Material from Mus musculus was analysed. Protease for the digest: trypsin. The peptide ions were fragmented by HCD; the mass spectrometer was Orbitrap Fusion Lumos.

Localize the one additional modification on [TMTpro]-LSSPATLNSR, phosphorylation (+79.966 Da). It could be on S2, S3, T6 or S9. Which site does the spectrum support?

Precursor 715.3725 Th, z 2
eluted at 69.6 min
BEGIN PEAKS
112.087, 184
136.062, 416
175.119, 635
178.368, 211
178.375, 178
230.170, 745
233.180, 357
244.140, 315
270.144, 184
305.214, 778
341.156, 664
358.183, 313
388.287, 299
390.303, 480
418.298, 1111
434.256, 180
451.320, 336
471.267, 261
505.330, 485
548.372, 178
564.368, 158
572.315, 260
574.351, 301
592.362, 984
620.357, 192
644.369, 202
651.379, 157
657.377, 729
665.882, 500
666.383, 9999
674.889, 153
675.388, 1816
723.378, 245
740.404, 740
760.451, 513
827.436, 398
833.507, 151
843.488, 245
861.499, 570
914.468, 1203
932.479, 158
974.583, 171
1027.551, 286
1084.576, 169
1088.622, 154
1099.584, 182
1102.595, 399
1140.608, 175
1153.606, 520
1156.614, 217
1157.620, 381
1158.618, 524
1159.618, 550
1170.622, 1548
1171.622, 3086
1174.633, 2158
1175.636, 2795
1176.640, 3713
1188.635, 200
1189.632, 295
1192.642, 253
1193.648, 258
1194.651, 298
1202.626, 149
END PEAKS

The residue carrying it is S9: [TMTpro]-LSSPATLNS[Phospho]R. A fit to b6 at 861.499, b7 at 974.583 and b8 at 1088.622 is obtained with S9 and not with T6. For b3 at 592.362, b5 at 760.451 and b6 at 861.499, S9 gives a match and placement on S3 gives none. With the modification on S9 there is a fit to b3 at 592.362, b5 at 760.451 and b6 at 861.499; with it on S2 there is not.

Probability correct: 99%
What each peak is:
175.119  y1
418.298  b1
505.330  b2
592.362  b3
760.451  b5
861.499  b6
974.583  b7
1088.622  b8
244.140  y2-H3PO4
358.183  y3-H3PO4
471.267  y4-H3PO4
572.315  y5-H3PO4
740.404  y7-H3PO4
827.436  y8-H3PO4
914.468  y9-H3PO4
574.351  b3-H2O
843.488  b6-H2O
390.303  a1
564.368  a3
833.507  a6
666.383  p-H3PO4^2
270.144  int. PAT
112.087  R-NH3 immonium
305.214  tag ion